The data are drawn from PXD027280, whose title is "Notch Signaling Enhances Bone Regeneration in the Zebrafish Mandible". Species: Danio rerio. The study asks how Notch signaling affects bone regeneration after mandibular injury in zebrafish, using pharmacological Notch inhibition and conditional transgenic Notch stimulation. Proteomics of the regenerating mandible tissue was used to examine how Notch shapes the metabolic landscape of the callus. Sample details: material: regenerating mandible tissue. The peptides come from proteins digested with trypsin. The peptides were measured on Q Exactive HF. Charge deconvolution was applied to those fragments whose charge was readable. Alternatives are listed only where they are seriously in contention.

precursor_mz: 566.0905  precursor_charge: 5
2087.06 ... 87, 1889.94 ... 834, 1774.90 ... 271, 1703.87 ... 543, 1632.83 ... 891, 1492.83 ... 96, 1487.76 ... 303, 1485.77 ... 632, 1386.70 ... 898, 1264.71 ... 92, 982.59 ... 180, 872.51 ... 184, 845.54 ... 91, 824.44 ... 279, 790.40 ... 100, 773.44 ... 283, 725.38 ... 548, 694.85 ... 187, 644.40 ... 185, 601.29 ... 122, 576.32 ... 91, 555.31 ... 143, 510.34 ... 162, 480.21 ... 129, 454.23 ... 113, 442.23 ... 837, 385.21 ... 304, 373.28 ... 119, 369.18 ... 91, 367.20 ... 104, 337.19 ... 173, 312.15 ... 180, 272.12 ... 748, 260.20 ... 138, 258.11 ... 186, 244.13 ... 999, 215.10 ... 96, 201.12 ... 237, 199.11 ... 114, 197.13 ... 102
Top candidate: (cam)-DVLGIEGPVDAAFVC(cam)EDHHVVHIIK
Confidence in the match: 0.60
Not ruled out: D(cam)VLGIEGPVDAAFVC(cam)EDHHVVHIIK (0.15)
Localization is not certain.
Neutral mass: 2825.416 Da
Annotation, assuming the first: 197.13: int(PV), 215.10: int(VD), 244.13: a2, 258.11: int(DAA), 260.20: y2, 272.12: b2, 312.15: int(PVD), 367.20: b3-H2O, 369.18: int(GPVD), 373.28: y3, 385.21: b3, 442.23: b4, 454.23: int(PVDAA), 510.34: y4, 555.31: b5, 845.54: y7, 982.59: y8, 1386.70: y11, 1485.77: y12, 1632.83: y13, 1703.87: y14, 1774.90: y15, 1889.94: y16